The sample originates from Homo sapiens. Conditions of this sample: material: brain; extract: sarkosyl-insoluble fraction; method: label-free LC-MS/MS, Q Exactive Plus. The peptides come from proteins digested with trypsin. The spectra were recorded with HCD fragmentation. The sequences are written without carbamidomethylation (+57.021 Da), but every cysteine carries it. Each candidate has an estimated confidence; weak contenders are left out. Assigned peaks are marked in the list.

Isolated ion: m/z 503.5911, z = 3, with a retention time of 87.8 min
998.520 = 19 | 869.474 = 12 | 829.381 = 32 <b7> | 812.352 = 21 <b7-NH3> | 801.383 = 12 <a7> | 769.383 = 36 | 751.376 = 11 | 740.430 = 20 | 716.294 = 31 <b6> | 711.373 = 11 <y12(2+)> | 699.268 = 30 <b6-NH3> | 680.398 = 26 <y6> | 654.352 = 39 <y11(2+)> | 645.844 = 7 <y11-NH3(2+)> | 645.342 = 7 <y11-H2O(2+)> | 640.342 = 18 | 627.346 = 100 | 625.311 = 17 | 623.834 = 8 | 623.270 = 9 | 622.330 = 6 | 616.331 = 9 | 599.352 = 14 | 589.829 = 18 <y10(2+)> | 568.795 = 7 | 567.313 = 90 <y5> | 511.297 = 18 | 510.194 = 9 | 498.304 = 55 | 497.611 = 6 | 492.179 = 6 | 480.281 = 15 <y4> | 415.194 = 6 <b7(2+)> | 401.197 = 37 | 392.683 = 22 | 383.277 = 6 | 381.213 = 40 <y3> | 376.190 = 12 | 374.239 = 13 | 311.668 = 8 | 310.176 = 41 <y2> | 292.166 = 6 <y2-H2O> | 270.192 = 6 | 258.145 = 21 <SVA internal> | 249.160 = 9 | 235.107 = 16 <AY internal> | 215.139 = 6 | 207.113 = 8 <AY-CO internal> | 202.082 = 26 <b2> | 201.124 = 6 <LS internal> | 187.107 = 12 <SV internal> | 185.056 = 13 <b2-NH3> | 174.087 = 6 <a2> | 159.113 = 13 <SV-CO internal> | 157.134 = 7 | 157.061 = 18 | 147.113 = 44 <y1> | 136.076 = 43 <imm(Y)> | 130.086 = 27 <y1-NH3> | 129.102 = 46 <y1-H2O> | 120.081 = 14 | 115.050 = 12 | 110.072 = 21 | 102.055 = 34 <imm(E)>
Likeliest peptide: SNEDRNLLSVAYK (probable, 90%)
Modifications: none | Formula: C64H105N19O23 | Intensity explained: 57% | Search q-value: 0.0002 | Protein: 14-3-3 protein eta (YWHAH, Q04917) | Peptide ends: one end was not made by the enzyme